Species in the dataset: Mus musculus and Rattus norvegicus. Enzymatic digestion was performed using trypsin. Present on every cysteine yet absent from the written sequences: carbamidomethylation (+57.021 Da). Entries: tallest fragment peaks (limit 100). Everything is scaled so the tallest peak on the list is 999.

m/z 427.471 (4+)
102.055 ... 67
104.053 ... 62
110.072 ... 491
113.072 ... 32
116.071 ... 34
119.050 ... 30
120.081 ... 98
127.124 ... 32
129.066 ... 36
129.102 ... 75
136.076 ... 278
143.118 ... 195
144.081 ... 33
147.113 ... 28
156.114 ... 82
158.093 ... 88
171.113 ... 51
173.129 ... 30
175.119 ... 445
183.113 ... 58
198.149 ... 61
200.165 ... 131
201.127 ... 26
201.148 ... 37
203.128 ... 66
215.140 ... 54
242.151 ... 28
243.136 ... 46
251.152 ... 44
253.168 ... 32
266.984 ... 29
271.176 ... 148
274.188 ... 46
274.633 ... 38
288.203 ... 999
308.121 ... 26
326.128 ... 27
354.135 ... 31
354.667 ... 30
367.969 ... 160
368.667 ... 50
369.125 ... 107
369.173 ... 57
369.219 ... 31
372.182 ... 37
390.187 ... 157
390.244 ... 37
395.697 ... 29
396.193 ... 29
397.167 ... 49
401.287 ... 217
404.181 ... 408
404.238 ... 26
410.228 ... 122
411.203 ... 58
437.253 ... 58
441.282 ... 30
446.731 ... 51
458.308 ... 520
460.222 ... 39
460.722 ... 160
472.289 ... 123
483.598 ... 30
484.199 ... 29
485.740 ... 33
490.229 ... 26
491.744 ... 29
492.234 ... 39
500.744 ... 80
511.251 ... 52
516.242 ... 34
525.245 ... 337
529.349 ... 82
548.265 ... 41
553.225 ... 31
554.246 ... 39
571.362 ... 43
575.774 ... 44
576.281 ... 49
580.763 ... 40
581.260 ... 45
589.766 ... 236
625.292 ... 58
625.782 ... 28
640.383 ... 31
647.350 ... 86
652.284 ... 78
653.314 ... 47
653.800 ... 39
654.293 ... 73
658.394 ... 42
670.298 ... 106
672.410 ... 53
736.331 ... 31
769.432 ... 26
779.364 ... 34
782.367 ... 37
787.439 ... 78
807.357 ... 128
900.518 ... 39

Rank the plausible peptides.
AGMHSSVHLEEAGILR
Match confidence: 0.99
Alternatives: -

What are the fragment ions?
102.055,imm E
104.053,imm M
110.072,imm H
129.066,b2
143.118,int GI-CO
158.093,y1-NH3
171.113,int GI
175.119,y1
201.148,y3^2+
215.140,int LE-CO
242.151,int AGI
243.136,int LE
251.152,int HL
271.176,y2-NH3
288.203,y2
326.128,int GMH
369.173,a4
397.167,b4
401.287,y3
404.181,b8^2+
437.253,int SVHL
441.282,y4-NH3
458.308,y4
460.722,b9^2+
484.199,b5
516.242,b10-H2O^2+
525.245,b10^2+
529.349,y5
553.225,b6-H2O
580.763,b11-H2O^2+
581.260,b11-H2O^2+ iso1
589.766,b11^2+
625.292,b12^2+
640.383,y6-H2O
647.350,y12-NH3^2+
652.284,b7-H2O
653.800,b13^2+
658.394,y6
670.298,b7
769.432,y7-H2O
779.364,a8
787.439,y7
807.357,b8
900.518,y8

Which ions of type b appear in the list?
b2, b4, b5, b7, b8, b9, b10, b11, b12 and b13.